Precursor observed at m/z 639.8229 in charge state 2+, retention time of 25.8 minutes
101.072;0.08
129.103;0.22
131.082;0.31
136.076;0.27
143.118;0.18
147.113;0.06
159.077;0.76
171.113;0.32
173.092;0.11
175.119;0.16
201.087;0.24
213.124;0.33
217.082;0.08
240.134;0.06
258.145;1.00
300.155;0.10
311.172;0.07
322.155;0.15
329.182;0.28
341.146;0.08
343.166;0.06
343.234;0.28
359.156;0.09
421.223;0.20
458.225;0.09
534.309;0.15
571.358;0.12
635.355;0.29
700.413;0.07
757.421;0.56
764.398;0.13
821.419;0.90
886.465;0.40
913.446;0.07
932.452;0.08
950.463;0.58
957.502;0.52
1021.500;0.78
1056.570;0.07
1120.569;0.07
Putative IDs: {"SAVAEGETLVM(ox)R": "99%"}
Modifications: oxidation on M11 | Formula: C52H91N15O20S | Calculated monoisotopic mass: 1277.6286 Da | Explained intensity: 84% | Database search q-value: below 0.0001 | Order taken from the database: S1-A2
What each peak is:
  258.145 b3
  821.419 y7
  1021.500 y9
  159.077 b2
  950.463 y8
  757.421 y7-CH4SO
  957.502 y9-CH4SO
  886.465 y8-CH4SO
  171.113 int(AV)
  131.082 a2
  635.355 y5
  329.182 b4
  201.087 int(AE)
  421.223 y3
  143.118 int(AV-CO)
  175.119 y1
  322.155 y2
  534.309 y4
  764.398 y6
  571.358 y5-CH4SO
  173.092 int(AE-CO)
  300.155 int(VAE)
  458.225 b5
  932.452 y8-H2O
  1120.569 y10
  1056.570 y10-CH4SO
  311.172 b4-H2O
  240.134 b3-H2O

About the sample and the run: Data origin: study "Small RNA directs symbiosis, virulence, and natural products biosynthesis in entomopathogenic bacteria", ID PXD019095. Sample source (organism): Photorhabdus laumondii. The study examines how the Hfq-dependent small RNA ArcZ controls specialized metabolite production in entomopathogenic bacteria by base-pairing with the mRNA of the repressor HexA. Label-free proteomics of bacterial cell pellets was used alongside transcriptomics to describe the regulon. The peptides result from digestion with trypsin. The instrument in this experiment was Q Exactive.